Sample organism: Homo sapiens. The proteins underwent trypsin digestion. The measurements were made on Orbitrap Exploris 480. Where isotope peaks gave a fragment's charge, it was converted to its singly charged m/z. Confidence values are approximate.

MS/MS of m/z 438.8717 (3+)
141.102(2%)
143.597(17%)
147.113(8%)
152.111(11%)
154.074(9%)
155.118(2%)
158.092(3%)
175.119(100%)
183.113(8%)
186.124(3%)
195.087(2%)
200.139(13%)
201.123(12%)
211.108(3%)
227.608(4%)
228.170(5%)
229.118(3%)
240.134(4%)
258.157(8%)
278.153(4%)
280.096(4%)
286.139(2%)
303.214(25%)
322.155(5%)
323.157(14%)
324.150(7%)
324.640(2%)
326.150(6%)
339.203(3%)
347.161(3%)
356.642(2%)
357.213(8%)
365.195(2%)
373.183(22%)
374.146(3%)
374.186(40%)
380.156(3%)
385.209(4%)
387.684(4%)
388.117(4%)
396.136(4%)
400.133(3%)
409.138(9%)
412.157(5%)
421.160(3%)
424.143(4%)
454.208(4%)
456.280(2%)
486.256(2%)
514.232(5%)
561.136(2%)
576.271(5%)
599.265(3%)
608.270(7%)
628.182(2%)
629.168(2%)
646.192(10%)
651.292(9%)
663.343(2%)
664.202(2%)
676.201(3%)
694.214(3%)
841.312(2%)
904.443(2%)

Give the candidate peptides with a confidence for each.
- VKEVEEM[+15.9949]C[+47.9847]KR (90%)

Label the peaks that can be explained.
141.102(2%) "unassigned"
143.597(17%) "y2-NH3^2"
147.113(8%) "unassigned"
152.111(11%) "y2^2"
154.074(9%) "unassigned"
155.118(2%) "unassigned"
158.092(3%) "y1-NH3"
175.119(100%) "y1"
183.113(8%) "unassigned"
186.124(3%) "unassigned"
195.087(2%) "unassigned"
200.139(13%) "unassigned"
201.123(12%) "int. EV-CO"
211.108(3%) "int. EV-H2O"
227.608(4%) "y3^2"
228.170(5%) "b2"
229.118(3%) "int. EV"
240.134(4%) "unassigned"
258.157(8%) "unassigned"
278.153(4%) "unassigned"
280.096(4%) "int. C[+47.9847]K"
286.139(2%) "unassigned"
303.214(25%) "y2"
322.155(5%) "unassigned"
323.157(14%) "unassigned"
324.150(7%) "unassigned"
324.640(2%) "unassigned"
326.150(6%) "unassigned"
339.203(3%) "b3-H2O"
347.161(3%) "unassigned"
356.642(2%) "y5-H2O^2"
357.213(8%) "b3"
365.195(2%) "unassigned"
373.183(22%) "unassigned"
374.146(3%) "unassigned"
374.186(40%) "unassigned"
380.156(3%) "unassigned"
385.209(4%) "unassigned"
387.684(4%) "unassigned"
388.117(4%) "unassigned"
396.136(4%) "unassigned"
400.133(3%) "unassigned"
409.138(9%) "unassigned"
412.157(5%) "unassigned"
421.160(3%) "y6-H2O^2"
424.143(4%) "unassigned"
454.208(4%) "y3"
456.280(2%) "b4"
486.256(2%) "int. KEVE"
514.232(5%) "unassigned"
561.136(2%) "unassigned"
576.271(5%) "y9-CH4SO^2"
599.265(3%) "y9-H2O^2"
608.270(7%) "y9^2"
628.182(2%) "unassigned"
629.168(2%) "unassigned"
646.192(10%) "unassigned"
651.292(9%) "unassigned"
663.343(2%) "unassigned"
664.202(2%) "unassigned"
676.201(3%) "unassigned"
694.214(3%) "unassigned"
841.312(2%) "y6-H2O"
904.443(2%) "unassigned"

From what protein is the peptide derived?
Serine-protein kinase ATM (ATM, Q13315), residues 2152 to 2161.

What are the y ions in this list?
y1, y2, y3 and y9.

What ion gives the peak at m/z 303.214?
Peak m/z 303.214 -> y2: the last 2 residues (KR), charge 1+.